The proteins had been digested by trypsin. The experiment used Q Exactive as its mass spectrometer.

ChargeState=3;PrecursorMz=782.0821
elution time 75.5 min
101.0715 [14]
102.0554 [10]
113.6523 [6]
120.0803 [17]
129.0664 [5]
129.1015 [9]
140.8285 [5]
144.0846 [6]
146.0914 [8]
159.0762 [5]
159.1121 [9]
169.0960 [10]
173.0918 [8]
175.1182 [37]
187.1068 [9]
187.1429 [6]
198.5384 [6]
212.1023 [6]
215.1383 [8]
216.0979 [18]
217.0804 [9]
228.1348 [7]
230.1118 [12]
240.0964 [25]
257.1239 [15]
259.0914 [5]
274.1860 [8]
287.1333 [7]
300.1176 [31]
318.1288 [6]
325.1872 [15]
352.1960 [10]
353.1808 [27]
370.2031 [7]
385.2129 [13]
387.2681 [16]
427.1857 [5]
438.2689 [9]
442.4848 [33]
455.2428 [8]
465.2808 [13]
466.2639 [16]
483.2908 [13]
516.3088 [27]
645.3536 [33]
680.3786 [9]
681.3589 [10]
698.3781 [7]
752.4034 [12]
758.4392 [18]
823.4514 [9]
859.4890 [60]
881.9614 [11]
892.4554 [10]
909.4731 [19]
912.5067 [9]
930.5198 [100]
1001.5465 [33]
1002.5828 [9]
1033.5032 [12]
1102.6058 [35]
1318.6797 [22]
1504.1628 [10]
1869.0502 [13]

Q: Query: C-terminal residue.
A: R (arginine).

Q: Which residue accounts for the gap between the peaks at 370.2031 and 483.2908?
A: With a residue mass of 113.0841, leucine or isoleucine (L/I) matches the gap of 113.0877.

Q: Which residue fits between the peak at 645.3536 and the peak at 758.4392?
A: Observed 113.0856, residue mass 113.0841, matched to leucine or isoleucine (L/I).

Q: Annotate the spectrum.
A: 930.5198 (y8), 859.4890 (y7), 175.1182 (y1), 1102.6058 (y10), 1001.5465 (y9), 645.3536 (y5), 300.1176 (int(SET-H2O)), 516.3088 (y4), 353.1808 (b3-NH3), 240.0964 (b2-NH3), 1318.6797 (y12), 909.4731 (b9-H2O), 758.4392 (y6), 216.0979 (int(SQ)), 387.2681 (y3), 466.2639 (b4-NH3), 257.1239 (b2), 101.0715 (a1), 465.2808 (b4-H2O), 483.2908 (b4), 230.1118 (int(AAS)), 169.0960 (int(SV-H2O)), 102.0554 (immonium E), 681.3589 (b6-NH3), 352.1960 (b3-H2O), 680.3786 (b6-H2O), 217.0804 (int(SE)), 159.1121 (int(SV-CO)), 187.1068 (int(SV)), 912.5067 (y8-H2O), 274.1860 (y2), 173.0918 (int(TA)), 215.1383 (int(TI)), 370.2031 (b3), 287.1333 (int(SQA)), 698.3781 (b6), 318.1288 (int(SET)), 187.1429 (int(TI-CO)), 212.1023 (int(AAS-H2O)), 159.0762 (int(AS)), 259.0914 (int(EE))

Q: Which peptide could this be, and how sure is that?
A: QQIISQAASVSETAATIEEIVR
Reliability: 0.99

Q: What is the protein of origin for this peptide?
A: Methyl-accepting transducer domain-containing protein (HMPREF9195_00883, A0AA87TFC8, Treponema medium), residues 322 to 343.

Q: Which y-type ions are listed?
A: y1, y2, y3, y4, y5, y6, y7, y8, y9, y10 and y12.